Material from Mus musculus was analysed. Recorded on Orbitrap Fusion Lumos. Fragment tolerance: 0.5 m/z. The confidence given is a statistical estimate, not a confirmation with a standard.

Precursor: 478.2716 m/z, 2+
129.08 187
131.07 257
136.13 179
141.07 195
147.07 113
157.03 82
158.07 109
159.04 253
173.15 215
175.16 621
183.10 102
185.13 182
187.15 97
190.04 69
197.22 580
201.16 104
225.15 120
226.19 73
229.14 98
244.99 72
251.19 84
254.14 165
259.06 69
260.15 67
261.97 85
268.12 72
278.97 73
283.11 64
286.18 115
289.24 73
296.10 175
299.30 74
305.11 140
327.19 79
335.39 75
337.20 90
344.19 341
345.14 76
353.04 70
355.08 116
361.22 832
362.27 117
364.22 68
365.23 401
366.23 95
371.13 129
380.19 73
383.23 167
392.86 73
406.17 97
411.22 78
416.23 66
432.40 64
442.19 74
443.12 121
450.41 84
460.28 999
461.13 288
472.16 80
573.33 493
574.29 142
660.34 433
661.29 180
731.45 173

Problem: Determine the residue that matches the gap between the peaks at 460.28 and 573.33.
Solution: The peaks are 113.05 apart, matching leucine or isoleucine (L/I) with residue mass 113.08.

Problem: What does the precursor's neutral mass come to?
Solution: Neutral mass: 954.529 Da; formula: (m/z − 1.00728) × 2.

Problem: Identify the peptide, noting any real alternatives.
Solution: (-nh3)-QIASLVWR (99%)

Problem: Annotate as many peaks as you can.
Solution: 460.28 y3, 361.22 y2, 175.16 y1, 197.22 a2, 573.33 y4, 660.34 y5, 365.23 b4-H2O, 344.19 y2-NH3, 461.13 y3+i, 159.04 immonium W, 661.29 y5+i, 296.10 b3, 731.45 y6, 383.23 b4, 574.29 y4+i, 225.15 b2, 362.27 y2+i, 158.07 y1-NH3, 157.03 y1-H2O, 442.19 y3-H2O, 268.12 a3

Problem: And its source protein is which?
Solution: WD repeat and FYVE domain-containing protein 3 (Wdfy3, Q6VNB8), residues 1257 to 1264.

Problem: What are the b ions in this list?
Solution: b2, b3 and b4.

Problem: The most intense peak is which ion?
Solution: It is y3 at m/z 460.28: the last 3 residues (VWR), charge 1+.

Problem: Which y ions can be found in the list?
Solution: y1, y2, y3, y4, y5 and y6.